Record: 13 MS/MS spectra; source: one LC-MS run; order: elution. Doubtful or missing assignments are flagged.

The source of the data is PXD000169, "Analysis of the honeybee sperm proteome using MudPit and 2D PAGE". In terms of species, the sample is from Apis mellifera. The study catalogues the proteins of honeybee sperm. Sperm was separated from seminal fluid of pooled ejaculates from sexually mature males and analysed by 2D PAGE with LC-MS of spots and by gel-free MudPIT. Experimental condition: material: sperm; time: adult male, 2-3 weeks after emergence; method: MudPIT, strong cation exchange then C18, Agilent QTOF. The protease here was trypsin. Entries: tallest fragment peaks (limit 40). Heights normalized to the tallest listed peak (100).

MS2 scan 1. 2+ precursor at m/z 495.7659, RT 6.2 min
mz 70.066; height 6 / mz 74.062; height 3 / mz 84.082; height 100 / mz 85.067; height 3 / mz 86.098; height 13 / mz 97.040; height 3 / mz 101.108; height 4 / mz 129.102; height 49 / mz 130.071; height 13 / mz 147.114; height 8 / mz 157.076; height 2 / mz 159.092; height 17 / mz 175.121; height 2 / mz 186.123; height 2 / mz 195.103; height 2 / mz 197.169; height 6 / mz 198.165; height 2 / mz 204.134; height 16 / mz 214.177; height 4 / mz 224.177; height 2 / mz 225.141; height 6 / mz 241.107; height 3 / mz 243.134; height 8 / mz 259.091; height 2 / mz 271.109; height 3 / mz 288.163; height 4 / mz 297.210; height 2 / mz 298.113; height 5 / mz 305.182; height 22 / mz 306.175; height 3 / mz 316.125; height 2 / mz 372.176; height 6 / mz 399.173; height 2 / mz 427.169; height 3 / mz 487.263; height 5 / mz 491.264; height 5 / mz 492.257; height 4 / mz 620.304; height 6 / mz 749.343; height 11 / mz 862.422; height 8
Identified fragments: y1 147.114; y2 204.134; y3 305.182; y4 491.264; y5 620.304; y6 749.343; y7 862.422; y1-H2O 129.102; y2-H2O 186.123; y3-NH3 288.163; b2-H2O 224.177; a1 101.108; precursor-NH3++ 487.263; internal LEE 372.176; imm. T 74.062; imm. K-NH3 84.082; imm. L/I 86.098; imm. W 159.092
Top hit: KLEEWTGK - 99%
Chemical formula: C45H71N11O14 | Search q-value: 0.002 | Order not fixed by the main ion series: none

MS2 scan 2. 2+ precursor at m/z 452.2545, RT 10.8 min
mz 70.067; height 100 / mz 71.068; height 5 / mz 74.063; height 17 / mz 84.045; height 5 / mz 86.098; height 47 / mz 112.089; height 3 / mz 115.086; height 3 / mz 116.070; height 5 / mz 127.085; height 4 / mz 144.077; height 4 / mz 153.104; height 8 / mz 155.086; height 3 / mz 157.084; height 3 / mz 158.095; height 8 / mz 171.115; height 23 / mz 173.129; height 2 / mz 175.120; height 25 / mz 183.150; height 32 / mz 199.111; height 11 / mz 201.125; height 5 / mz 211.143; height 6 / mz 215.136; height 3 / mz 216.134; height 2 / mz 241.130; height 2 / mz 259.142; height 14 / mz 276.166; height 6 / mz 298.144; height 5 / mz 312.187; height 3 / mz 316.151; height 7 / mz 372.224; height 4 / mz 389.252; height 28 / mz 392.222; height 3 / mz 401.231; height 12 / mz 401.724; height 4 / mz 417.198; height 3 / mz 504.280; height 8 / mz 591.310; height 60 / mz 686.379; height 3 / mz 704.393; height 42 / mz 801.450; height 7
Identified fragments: no ion series assigned
Top hit: unknown
Part of the spectrum fits: TPLSDLTR, charge 2, m/z 451.75; its peaks: y1 175.120; b2 199.111; y2 276.166; b3 312.187; y3 389.252; y4 504.280; y5 591.310; y6 704.393; y7 801.450

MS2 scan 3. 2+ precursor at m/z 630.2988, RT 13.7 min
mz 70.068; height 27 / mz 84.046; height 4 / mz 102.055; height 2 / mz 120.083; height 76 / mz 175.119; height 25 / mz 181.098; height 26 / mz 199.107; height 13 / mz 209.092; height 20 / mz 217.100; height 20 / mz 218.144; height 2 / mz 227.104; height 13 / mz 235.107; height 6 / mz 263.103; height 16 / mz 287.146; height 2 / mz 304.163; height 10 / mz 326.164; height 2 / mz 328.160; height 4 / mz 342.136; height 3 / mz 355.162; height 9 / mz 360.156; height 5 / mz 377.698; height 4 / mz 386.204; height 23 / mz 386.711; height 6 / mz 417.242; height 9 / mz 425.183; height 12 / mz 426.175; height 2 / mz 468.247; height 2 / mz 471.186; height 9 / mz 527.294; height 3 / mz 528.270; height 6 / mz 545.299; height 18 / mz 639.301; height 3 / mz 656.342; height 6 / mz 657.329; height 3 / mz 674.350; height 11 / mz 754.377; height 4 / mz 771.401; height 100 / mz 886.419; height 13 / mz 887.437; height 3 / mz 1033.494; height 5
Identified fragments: y1 175.119; a1 84.046; imm. P 70.068
Top hit: [Gln->pyro-Glu]-QMMDKGPTRGR - 60%; else something else - 40%

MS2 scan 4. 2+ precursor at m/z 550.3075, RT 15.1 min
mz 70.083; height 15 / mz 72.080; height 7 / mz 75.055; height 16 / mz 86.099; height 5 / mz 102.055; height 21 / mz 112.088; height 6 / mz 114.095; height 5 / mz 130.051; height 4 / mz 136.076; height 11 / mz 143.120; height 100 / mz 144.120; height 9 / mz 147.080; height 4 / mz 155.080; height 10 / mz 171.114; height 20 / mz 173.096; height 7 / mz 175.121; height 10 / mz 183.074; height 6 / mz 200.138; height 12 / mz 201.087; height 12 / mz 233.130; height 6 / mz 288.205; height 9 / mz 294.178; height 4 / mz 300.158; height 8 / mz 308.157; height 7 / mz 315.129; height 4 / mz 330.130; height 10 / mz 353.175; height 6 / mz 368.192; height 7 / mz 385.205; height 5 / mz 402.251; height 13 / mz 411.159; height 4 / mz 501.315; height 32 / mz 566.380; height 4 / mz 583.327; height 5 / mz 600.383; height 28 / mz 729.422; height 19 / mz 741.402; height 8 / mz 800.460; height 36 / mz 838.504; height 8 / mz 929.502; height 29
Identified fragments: y1 175.121; y2 288.205; y7 800.460; y8 929.502; b2 171.114; b3 300.158; b7 741.402; a2 143.120; imm. L/I 86.099; imm. E 102.055; imm. R-NH3 112.088
Top hit: LGEEQLAALR - 80%; else something else - 20%

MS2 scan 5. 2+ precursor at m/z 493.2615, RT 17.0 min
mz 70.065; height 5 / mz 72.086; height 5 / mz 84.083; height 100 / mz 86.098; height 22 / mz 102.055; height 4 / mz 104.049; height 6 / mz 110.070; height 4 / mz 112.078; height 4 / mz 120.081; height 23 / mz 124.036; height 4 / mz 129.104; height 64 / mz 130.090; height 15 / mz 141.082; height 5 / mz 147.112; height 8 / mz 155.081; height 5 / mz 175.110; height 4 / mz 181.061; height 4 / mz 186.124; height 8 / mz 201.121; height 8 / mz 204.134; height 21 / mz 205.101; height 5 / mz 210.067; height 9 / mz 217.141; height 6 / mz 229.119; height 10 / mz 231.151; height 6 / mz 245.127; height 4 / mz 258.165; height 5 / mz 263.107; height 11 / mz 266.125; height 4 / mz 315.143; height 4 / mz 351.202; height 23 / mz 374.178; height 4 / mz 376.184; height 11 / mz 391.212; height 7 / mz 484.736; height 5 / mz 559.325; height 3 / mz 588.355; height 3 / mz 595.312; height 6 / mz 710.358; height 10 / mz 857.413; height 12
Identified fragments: y1 147.112; y2 204.134; y3 351.202; y5 595.312; y6 710.358; y7 857.413; b3 391.212; y1-H2O 129.104; y1-NH3 130.090; y2-H2O 186.124; b2-H2O 258.165; b3-NH3 374.178; precursor-NH3++ 484.736; internal FDL 376.184; imm. K-NH3 84.083; imm. L/I 86.098; imm. F 120.081
Top hit: KFDLMFGK - 95%
Chemical formula: C47H72N10O11S | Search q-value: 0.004 | From protein: Tubulin alpha chain (LOC724291, A0A7M7MT55) | Order not fixed by the main ion series: L4-M5

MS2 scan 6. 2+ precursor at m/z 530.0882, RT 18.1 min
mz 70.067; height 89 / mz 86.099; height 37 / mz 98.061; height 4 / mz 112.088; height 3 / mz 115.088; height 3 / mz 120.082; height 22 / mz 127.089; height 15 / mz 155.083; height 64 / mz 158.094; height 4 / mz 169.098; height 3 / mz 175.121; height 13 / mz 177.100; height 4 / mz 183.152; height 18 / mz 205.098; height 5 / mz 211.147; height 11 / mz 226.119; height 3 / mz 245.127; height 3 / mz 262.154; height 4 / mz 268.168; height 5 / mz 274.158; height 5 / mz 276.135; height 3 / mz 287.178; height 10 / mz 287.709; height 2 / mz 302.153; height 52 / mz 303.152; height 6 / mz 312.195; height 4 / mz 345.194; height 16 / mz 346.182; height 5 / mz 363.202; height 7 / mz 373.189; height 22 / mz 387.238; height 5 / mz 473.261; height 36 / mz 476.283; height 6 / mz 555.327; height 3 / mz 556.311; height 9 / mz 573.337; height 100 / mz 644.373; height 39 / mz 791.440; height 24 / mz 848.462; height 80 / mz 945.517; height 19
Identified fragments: no ion series assigned
Top hit: not identified

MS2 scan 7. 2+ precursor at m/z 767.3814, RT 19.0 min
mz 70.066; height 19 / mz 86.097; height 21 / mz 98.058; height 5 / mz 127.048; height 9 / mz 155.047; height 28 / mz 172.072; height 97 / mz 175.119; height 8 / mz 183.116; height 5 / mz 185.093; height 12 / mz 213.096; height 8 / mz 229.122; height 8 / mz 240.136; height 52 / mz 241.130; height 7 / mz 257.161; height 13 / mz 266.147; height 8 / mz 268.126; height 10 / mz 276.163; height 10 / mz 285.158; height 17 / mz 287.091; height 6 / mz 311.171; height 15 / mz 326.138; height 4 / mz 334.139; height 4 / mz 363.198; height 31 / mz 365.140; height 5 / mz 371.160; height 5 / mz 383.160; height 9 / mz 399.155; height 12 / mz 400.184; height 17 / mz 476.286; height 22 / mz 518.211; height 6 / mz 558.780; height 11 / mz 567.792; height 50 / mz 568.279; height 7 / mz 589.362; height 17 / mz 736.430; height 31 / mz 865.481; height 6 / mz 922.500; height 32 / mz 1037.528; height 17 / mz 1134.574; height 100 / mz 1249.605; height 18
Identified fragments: no ion series assigned
Top hit: unidentified

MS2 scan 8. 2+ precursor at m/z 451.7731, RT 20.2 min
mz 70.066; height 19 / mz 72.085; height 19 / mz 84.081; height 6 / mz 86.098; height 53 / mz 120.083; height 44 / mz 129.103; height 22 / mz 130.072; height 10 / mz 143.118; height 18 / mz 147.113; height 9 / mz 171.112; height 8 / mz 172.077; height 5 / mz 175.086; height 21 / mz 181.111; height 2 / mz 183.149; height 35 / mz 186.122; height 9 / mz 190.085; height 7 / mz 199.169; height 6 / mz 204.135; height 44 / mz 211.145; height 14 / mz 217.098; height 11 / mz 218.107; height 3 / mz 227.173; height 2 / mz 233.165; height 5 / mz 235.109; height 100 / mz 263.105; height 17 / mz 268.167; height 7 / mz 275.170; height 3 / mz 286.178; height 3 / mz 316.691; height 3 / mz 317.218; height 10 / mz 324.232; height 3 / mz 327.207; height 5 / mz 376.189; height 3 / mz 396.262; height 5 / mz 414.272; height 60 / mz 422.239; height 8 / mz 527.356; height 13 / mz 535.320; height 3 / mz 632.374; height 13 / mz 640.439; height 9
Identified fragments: y1 147.113; y2 204.135; y3 317.218; y4 414.272; y5 527.356; y6 640.439; b2 263.105; b3 376.189; y1-H2O 129.103; y2-H2O 186.122; y4-H2O 396.262; a2 235.109; internal IG-CO 143.118; internal IG 171.112; internal IP-CO 183.149; internal IP 211.145; internal II 227.173; internal PIG 268.167; internal IIP 324.232; imm. P 70.066; imm. K-NH3 84.081; imm. L/I 86.098; imm. F 120.083
Top hit: DFIIPIGK - 95%
Chemical formula: C44H71N9O11 | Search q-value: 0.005 | Order not fixed by the main ion series: D1-F2

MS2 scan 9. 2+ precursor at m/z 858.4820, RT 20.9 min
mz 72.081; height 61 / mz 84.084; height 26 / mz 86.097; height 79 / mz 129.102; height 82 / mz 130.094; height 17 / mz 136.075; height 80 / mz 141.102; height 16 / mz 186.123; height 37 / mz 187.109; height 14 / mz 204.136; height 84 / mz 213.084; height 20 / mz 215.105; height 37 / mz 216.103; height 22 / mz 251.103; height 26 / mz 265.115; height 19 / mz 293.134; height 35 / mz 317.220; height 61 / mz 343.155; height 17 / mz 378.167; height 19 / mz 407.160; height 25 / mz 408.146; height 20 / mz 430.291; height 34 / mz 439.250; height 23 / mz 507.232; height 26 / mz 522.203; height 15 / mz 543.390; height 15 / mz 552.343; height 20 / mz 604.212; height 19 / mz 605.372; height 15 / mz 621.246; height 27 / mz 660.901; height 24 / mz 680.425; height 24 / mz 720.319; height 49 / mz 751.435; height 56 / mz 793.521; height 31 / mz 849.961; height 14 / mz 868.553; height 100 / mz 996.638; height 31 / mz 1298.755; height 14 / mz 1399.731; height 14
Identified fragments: no ion series assigned
Top hit: no confident match

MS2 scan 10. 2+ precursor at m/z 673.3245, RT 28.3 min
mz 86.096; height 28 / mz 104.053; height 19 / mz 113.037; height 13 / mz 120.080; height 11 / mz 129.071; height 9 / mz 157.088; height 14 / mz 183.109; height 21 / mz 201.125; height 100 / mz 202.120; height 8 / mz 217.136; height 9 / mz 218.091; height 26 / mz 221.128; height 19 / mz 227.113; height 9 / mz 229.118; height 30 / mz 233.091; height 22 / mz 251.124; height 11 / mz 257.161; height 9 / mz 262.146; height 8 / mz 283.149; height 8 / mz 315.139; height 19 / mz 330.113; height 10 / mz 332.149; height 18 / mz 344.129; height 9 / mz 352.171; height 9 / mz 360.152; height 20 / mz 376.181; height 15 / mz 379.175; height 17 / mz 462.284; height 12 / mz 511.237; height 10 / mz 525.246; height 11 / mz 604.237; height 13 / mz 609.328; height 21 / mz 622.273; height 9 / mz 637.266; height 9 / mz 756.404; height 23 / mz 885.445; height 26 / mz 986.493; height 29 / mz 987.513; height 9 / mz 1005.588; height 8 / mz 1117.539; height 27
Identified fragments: no ion series assigned
Top hit: no confident match

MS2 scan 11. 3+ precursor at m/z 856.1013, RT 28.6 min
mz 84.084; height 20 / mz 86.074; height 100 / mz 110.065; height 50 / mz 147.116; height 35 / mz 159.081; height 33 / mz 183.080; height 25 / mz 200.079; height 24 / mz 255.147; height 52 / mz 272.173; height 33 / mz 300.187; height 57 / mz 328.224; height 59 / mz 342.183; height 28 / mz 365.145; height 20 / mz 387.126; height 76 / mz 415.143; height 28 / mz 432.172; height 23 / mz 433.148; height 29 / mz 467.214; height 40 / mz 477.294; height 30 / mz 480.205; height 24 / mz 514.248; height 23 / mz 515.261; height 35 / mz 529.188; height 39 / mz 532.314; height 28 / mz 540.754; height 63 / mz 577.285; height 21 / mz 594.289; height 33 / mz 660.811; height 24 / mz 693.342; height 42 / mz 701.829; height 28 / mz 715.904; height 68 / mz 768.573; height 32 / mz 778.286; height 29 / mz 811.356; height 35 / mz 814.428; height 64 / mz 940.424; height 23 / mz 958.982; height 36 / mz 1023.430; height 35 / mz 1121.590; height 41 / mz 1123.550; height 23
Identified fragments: y1 147.116; b7 811.356; b11++ 594.289; b15++ 814.428; b8-H2O 940.424; b9-H2O++ 514.248; b11-CH4SO 1123.550
Top hit: SLHPM[Oxidation]TQFSAAITILNSESEFVK - 55%; else something else - 45%

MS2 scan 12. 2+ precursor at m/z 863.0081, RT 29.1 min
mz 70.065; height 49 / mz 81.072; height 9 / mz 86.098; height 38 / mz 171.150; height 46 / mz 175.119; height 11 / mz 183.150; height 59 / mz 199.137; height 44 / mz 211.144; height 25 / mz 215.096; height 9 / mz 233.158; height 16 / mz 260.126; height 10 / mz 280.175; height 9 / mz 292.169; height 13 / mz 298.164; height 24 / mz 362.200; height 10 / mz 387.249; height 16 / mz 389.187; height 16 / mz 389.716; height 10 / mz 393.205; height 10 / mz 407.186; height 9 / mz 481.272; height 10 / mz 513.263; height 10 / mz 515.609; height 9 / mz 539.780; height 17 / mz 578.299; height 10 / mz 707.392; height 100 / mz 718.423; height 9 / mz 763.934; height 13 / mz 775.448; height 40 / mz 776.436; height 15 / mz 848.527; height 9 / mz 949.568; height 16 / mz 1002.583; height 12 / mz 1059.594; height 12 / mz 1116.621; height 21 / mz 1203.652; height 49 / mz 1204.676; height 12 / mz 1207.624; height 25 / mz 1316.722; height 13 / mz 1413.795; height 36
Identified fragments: y1 175.119; y6 718.423; y7 775.448; y9 1002.583; y10 1059.594; y11 1116.621; y12 1203.652; y13 1316.722; y14 1413.795; y14++ 707.392; y15++ 763.934; b2 199.137; a2 171.150; internal LP-CO 183.150; internal LP 211.144; internal GTMV 389.187; imm. P 70.065; imm. L/I 86.098
Top hit: VVLPLSGGNIGTMVLVR - 99%
Chemical formula: C77H137N21O21S | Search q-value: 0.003 | From protein: Serine racemase (409058, A0A7M7R311) | Order not fixed by the main ion series: N9-I10, T12-V16

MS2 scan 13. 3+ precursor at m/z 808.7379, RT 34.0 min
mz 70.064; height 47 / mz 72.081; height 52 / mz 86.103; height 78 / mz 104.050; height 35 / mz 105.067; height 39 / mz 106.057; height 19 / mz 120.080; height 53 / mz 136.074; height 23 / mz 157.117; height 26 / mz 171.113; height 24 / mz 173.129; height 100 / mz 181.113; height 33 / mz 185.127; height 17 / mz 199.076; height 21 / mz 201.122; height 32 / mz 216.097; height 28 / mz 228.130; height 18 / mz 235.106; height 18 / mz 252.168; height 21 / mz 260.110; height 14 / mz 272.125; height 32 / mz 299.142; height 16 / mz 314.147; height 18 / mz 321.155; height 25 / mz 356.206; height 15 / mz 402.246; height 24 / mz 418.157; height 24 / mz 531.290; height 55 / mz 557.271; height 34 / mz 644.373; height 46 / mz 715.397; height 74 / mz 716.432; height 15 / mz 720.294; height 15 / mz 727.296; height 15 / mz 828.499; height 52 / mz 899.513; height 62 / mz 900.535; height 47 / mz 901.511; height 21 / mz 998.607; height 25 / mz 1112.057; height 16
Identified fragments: no ion series assigned
Top hit: unidentified
Part of the spectrum fits: SQSTNDSFPTVMQVALALEINR, charge 3, m/z 807.74; its peaks: b2 216.097; y3 402.246; y4 531.290; y5 644.373; y7 828.499; y9 998.607